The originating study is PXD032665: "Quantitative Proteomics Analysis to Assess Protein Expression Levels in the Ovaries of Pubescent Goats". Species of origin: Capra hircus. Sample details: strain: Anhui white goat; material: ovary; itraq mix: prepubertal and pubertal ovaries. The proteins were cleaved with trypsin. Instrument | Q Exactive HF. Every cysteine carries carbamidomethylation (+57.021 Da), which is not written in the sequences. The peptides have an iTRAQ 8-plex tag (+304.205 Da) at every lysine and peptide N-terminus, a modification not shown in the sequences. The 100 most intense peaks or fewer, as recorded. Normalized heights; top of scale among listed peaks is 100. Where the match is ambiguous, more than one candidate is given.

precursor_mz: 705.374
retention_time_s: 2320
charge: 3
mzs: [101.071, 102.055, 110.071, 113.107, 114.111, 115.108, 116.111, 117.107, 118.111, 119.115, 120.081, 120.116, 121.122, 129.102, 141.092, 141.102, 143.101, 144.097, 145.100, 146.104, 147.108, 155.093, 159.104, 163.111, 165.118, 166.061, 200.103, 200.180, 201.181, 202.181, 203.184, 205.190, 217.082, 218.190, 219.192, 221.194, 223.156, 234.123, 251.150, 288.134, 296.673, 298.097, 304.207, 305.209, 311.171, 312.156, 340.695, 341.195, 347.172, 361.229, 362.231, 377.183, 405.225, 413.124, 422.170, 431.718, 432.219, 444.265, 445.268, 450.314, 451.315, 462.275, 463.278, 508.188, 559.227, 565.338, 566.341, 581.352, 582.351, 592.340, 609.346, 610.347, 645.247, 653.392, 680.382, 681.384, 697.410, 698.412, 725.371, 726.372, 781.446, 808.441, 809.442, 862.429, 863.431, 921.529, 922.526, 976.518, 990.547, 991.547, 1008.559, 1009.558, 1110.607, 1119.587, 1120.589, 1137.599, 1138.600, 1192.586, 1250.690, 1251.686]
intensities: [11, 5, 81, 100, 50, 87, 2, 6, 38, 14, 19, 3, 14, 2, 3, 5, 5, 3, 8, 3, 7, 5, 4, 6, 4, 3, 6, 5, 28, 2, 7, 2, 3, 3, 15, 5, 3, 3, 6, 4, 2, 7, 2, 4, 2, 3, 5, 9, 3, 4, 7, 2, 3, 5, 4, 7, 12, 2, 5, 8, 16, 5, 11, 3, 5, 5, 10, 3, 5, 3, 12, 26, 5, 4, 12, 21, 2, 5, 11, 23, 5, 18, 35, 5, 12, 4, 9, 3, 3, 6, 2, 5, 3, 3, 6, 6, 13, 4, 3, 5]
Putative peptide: GTFAQLSELHCDK [99%]
Modified residues: only the fixed ones | Elemental formula: C78[13C]14H148N24[15N]2O28S | Calculated monoisotopic mass: 2113.1087 Da | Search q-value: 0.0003 | Neutral mass: 2113.100 Da
Explained peaks:
101.071: imm Q
102.055: imm E
110.071: imm H
113.107: tag reporter
114.111: tag reporter
115.108: tag reporter
116.111: tag reporter
117.107: tag reporter
118.111: tag reporter
119.115: tag reporter
120.116: tag reporter
121.122: tag reporter
200.103: internal AQ
217.082: internal SE
223.156: internal LH-CO
251.150: internal LH
298.097: internal HC
305.209: tag ion
347.172: internal FAQ
362.231: b1+
413.124: internal HCD
432.219: y4++
445.268: b2-H2O+
451.315: y1+
463.278: b2+
566.341: y2+
582.351: a3+
592.340: b3-H2O+
610.347: b3+
653.392: a4+
681.384: b4+
726.372: y3+
781.446: a5+
809.442: b5+
863.431: y4+
922.526: b6+
976.518: y5+
991.547: b7-H2O+
1009.558: b7+
1110.607: a8+
1120.589: b8-H2O+
1138.600: b8+
1192.586: y7+
1251.686: b9+